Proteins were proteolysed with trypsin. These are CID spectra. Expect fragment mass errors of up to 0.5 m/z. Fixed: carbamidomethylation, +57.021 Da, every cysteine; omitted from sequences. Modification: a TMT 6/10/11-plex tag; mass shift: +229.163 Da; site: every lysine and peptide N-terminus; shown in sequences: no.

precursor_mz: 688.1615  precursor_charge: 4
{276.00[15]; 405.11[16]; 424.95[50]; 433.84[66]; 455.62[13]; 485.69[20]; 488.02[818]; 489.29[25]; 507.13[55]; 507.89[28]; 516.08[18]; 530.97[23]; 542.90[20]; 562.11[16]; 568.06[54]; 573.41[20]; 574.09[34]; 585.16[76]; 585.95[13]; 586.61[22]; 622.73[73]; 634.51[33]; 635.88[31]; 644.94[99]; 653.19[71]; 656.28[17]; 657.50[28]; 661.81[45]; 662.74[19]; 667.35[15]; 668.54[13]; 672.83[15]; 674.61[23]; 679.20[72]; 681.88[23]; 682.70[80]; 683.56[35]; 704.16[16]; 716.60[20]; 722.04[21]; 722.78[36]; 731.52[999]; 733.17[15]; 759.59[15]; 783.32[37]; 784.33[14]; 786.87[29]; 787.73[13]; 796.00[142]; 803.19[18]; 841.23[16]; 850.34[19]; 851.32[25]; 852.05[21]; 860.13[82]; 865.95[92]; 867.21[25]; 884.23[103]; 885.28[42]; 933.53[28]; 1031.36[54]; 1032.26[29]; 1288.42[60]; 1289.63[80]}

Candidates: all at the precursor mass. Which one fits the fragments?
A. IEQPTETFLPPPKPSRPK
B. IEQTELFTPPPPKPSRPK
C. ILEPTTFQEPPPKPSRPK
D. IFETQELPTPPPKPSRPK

C, that is, ILEPTTFQEPPPKPSRPK.

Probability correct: 99%
Fragment matches:
- 682.70: y8^2+
- 731.52: y9^2+
- 488.02: y9^3+
- 796.00: y10^2+
- 860.13: y11^2+
- 933.53: y12^2+
- 585.16: b3
- 783.32: b5
- 884.23: b6
- 1031.36: b7
- 1288.42: b9
- 644.94: b9^2+
- 784.33: b5 iso1
- 885.28: b6 iso1
- 1032.26: b7 iso1